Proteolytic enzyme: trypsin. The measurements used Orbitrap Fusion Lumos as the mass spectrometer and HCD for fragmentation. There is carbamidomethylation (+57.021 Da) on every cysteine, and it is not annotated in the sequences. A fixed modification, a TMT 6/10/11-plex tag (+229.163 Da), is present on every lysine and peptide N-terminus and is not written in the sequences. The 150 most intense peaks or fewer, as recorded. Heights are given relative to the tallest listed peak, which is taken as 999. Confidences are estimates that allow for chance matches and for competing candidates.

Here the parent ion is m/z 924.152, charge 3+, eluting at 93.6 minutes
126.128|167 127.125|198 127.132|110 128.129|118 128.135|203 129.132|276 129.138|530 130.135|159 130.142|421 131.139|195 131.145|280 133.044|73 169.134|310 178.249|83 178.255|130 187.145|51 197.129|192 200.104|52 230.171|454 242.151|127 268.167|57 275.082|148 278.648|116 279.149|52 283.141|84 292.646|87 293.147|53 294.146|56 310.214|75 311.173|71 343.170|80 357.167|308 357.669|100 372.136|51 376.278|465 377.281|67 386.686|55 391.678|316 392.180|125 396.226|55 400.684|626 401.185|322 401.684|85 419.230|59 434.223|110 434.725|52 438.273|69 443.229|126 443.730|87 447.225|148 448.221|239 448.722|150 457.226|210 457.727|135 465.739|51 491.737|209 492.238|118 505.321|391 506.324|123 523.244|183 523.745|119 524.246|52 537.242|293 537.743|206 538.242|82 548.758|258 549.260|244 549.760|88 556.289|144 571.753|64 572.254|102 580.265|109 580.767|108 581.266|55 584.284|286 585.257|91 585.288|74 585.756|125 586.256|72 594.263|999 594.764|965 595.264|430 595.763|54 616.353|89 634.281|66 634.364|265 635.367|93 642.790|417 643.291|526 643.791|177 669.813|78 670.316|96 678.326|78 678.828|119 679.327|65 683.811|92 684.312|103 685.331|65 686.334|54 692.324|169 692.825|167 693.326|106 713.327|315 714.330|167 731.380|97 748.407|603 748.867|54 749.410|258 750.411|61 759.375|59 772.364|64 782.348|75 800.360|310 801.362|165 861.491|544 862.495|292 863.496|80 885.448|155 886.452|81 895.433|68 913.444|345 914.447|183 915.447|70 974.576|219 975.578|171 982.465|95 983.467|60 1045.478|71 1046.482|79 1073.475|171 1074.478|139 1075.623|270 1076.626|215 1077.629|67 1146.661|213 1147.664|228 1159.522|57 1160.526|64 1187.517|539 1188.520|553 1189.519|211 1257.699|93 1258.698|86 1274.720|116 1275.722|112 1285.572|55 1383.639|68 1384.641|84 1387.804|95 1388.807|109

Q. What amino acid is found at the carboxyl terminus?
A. K = lysine.

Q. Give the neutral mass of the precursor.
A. 2769.434 Da, calculated as (m/z − 1.00728) × 3.

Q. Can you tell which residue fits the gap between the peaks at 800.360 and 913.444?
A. Observed difference: 113.084. Matching residue: leucine or isoleucine (L/I). Residue mass: 113.084.

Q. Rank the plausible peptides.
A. GCHESLCNPVLQATLLNEEK, 0.99

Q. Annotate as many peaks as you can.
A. [(594.263, "b8(2+)"), (594.764, "b8(2+) isotope"), (400.684, "b5(2+)"), (748.407, "y4"), (1188.520, "b8 isotope"), (861.491, "y5"), (1187.517, "b8"), (129.138, "reporter"), (643.291, "b9(2+) isotope"), (376.278, "y1"), (230.171, "tag ion"), (595.264, "b8(2+) 2nd isotope"), (130.142, "reporter"), (642.790, "b9(2+)"), (505.321, "y2"), (913.444, "b6"), (401.185, "b5(2+) isotope"), (391.678, "b5-H2O(2+)"), (713.327, "b4"), (800.360, "b5"), (169.134, "int(PV-CO)"), (357.167, "b4(2+)"), (537.242, "b7(2+)"), (862.495, "y5 isotope"), (584.284, "b3"), (131.145, "reporter"), (129.132, "reporter"), (1075.623, "y7"), (634.364, "y3"), (749.410, "y4 isotope"), (448.221, "b6-H2O(2+)"), (1147.664, "y8 isotope"), (974.576, "y6"), (1076.626, "y7 isotope"), (1146.661, "y8"), (1189.519, "b8 2nd isotope"), (457.226, "b6(2+)"), (537.743, "b7(2+) isotope"), (128.135, "reporter"), (127.125, "reporter"), (131.139, "reporter"), (197.129, "int(PV)"), (914.447, "b6 isotope"), (643.791, "b9(2+) 2nd isotope"), (1073.475, "b7"), (975.578, "y6 isotope"), (692.324, "b10(2+)"), (692.825, "b10(2+) isotope"), (714.330, "b4 isotope"), (126.128, "reporter"), (801.362, "b5 isotope"), (130.135, "reporter"), (885.448, "a6"), (448.722, "b6-H2O(2+) isotope"), (275.082, "int(CN)"), (447.225, "b2"), (556.289, "a3"), (1074.478, "b7 isotope"), (457.727, "b6(2+) isotope"), (242.151, "int(LQ)"), (392.180, "b5-H2O(2+) isotope"), (585.756, "b8-H2O(2+) isotope"), (506.324, "y2 isotope"), (128.129, "reporter"), (1274.720, "y9"), (1275.722, "y9 isotope"), (127.132, "reporter"), (1388.807, "y10 isotope"), (693.326, "b10(2+) 2nd isotope"), (684.312, "b10-NH3(2+) isotope"), (357.669, "b4(2+) isotope"), (731.380, "y4-NH3"), (1387.804, "y10"), (635.367, "y3 isotope"), (1257.699, "y9-NH3"), (683.811, "b10-NH3(2+)"), (585.257, "b8-H2O(2+)"), (616.353, "y3-H2O"), (292.646, "b3(2+)"), (1258.698, "y9-NH3 isotope"), (401.684, "b5(2+) 2nd isotope"), (1384.641, "b10 isotope"), (538.242, "b7(2+) 2nd isotope"), (886.452, "a6 isotope"), (863.496, "y5 2nd isotope"), (1046.482, "a7 isotope"), (310.214, "int(PVL)"), (782.348, "b5-H2O"), (585.288, "b3 isotope"), (133.044, "imm C(cam)"), (586.256, "b8-H2O(2+) 2nd isotope"), (1045.478, "a7"), (311.173, "int(NPV)"), (915.447, "b6 2nd isotope"), (438.273, "int(PVLQ)"), (895.433, "b6-H2O"), (1383.639, "b10"), (1077.629, "y7 2nd isotope"), (377.281, "y1 isotope"), (634.281, "b9-NH3(2+)"), (685.331, "a4"), (1160.526, "a8 isotope"), (772.364, "a5"), (750.411, "y4 2nd isotope"), (419.230, "a2"), (1159.522, "a8"), (748.867, "b11(2+)"), (686.334, "a4 isotope"), (595.763, "b8(2+) 3rd isotope"), (293.147, "b3(2+) isotope"), (200.104, "int(QA)"), (372.136, "int(CNP)")]

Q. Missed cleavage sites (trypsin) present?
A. Missed sites: 0.

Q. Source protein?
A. Metal-binding protein (Dhaf_4575, B8FWS8), residues 140 to 159.